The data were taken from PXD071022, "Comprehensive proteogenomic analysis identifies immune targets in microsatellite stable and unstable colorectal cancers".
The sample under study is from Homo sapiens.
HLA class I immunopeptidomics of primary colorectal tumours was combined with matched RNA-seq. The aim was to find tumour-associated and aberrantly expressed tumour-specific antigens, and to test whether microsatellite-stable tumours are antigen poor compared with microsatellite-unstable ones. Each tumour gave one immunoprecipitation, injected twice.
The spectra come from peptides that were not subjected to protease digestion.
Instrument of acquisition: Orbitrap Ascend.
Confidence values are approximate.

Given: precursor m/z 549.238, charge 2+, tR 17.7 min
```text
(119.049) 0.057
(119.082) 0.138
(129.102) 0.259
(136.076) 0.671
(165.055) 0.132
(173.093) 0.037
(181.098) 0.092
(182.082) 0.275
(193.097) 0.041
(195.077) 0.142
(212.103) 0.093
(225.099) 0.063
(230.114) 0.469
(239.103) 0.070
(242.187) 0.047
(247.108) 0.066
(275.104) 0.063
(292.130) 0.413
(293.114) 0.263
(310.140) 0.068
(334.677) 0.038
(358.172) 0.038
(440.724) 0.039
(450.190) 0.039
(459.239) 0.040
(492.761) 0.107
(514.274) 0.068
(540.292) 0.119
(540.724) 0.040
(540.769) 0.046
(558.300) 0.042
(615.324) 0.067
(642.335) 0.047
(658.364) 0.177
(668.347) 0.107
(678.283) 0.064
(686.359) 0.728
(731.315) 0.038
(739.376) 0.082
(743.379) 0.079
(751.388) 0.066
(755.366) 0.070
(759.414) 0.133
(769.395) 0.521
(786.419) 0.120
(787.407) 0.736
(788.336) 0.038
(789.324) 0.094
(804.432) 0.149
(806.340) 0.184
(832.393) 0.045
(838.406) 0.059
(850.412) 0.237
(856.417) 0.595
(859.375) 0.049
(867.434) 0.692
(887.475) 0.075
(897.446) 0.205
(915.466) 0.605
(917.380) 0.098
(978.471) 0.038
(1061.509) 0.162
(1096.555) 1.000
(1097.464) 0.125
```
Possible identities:
- YQQSHSQGY: firm
Modifications: none
Molecular formula: C47H64N14O17
Explained intensity: 20%
Bond coverage: 5 of 8
Protein match: Nebulette (NEBL, O76041)
Location: 928-936
Protein's organism: Homo sapiens
Neutral mass: 1096.461 Da
Order not fixed by the main ion series: Y1-Q2, S4-S6
Matched peaks: immonium Y 136.076, y1+ 182.082, y2+ 239.103, b2-NH3+ 275.104, b2+ 292.130, b8-NH3++ 450.190, prec-NH3++ 540.724, y6+ 678.283, b6+ 731.315, y7-H2O+ 788.336, y7-NH3+ 789.324, y7+ 806.340, b7+ 859.375, y8-NH3+ 917.380, prec+ 1097.464
Apparently also in the isolation window: TQQRTATQY [z=2] - b2+ 230.114, y2+ 310.140, b3+ 358.172, b4+ 514.274, b5+ 615.324, b6+ 686.359, y6+ 739.376, b7+ 787.407, y7+ 867.434, b8+ 915.466